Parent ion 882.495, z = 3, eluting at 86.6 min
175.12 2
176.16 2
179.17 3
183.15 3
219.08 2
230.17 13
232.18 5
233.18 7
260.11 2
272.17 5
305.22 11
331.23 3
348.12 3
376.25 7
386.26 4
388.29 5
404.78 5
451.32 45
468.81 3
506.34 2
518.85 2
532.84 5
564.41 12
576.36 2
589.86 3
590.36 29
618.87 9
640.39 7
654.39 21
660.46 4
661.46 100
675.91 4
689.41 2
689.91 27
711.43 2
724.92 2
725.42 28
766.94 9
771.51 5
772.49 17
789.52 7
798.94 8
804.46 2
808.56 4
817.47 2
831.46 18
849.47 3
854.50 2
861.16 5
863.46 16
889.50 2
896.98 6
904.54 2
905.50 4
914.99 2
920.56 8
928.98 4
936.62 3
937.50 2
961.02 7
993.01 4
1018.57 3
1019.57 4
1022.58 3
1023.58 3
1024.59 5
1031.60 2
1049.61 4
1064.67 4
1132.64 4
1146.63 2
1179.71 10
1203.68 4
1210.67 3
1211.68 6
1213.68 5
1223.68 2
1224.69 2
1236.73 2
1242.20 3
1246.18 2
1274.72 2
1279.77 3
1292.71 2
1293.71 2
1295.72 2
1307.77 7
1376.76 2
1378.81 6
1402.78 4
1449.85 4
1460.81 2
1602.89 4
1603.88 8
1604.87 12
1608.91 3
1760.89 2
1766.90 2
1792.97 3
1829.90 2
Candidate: (tmtpro)-AK(tmtpro)QQDGAAAM(ox)EMQPLK(tmtpro) - 0.99
PTMs: a TMTpro tag on the N-terminus, a TMTpro tag on K2, oxidation on M10 and a TMTpro tag on K16 | Formula: C95[13C]21H196N24[15N]6O34S2 | Calculated mass: 2644.4498 Da | Intensity explained: 67% | Residues the ladder does not order: none
Fragment assignments: y3 (661.46), y1 (451.32), b5 2+ (590.36), b9 2+ (725.42), b8 2+ (689.91), b7 2+ (654.39), y4-NH3 (772.49), b11 2+ (863.46), y2 (564.41), whole tag (305.22), b5 (1179.71), b6 2+ (618.87), y5 (920.56), b10 2+ (798.94), y4 (789.52), b7 (1307.77), b1 (376.25), b8 (1378.81), y4-H2O (771.51), b2 2+ (404.78), b4 2+ (532.84), precursor-CH4SO 3+ (861.16), y6 (1049.61), b13 2+ (993.01), b9 (1449.85), y11-CH4SO (1402.78), y8-CH4SO (1203.68), b4 (1064.67), b12 2+ (928.98), y7-CH4SO (1132.64), b2 (808.56), b3 2+ (468.81), y3 2+ (331.23), a7 (1279.77), b3 (936.62), int. AM(ox)E (348.12), b12-CH4SO (1792.97), int. K(tmtpro)QQD (804.46), y9-CH4SO (1274.72), int. AM(ox) (219.08), b6 (1236.73), int. MQ (260.11), y6-H2O (1031.60)

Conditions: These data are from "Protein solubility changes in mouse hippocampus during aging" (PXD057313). The specimen is from Mus musculus. Experimental condition: run type: fraction series; material: hippocampus; fraction: 6. Digestion protease: trypsin. Spectra were recorded on Orbitrap Exploris 480 using HCD fragmentation.